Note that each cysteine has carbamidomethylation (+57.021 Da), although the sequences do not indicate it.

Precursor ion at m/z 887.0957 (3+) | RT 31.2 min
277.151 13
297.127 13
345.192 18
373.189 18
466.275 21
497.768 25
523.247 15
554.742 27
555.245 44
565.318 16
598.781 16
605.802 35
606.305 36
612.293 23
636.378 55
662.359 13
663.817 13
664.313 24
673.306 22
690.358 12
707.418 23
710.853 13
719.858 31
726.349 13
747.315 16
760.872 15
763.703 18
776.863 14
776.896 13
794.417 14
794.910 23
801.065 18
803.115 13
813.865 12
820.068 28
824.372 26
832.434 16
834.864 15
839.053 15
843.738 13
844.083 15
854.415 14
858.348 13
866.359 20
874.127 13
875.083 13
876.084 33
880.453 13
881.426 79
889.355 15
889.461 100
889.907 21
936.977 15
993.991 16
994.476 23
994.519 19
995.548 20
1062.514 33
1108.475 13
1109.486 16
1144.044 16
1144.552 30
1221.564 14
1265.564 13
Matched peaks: 345.192 -> a4; 373.189 -> b4; 466.275 -> y3; 497.768 -> y9++; 554.742 -> b10++; 605.802 -> y11++; 606.305 -> y11++ isotope; 636.378 -> y5; 673.306 -> b6; 707.418 -> y6; 710.853 -> y13-H2O++; 719.858 -> y13++; 824.372 -> b15-H2O++; 881.426 -> precursor-NH3+++; 936.977 -> y17++; 993.991 -> y18++; 994.519 -> y9; 1062.514 -> y19++; 1108.475 -> b10; 1109.486 -> b10 isotope; 1144.044 -> y20++; 1144.552 -> y20++ isotope; 1221.564 -> b11
Assignment: MAGIYHNSAYIIDTDGTEAGLYRK (0.90)
Chemical formula: C117H179N31O38S; Matched intensity: 43%; Bonds covered: 11 of 23; Measured neutral mass: 2658.265 Da

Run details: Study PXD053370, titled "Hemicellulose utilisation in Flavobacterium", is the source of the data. Biological source: Flavobacterium sp. F52. The sample: material: whole cells; medium: minimal A medium with glucose. The digesting enzyme was trypsin. Acquired on Orbitrap Fusion.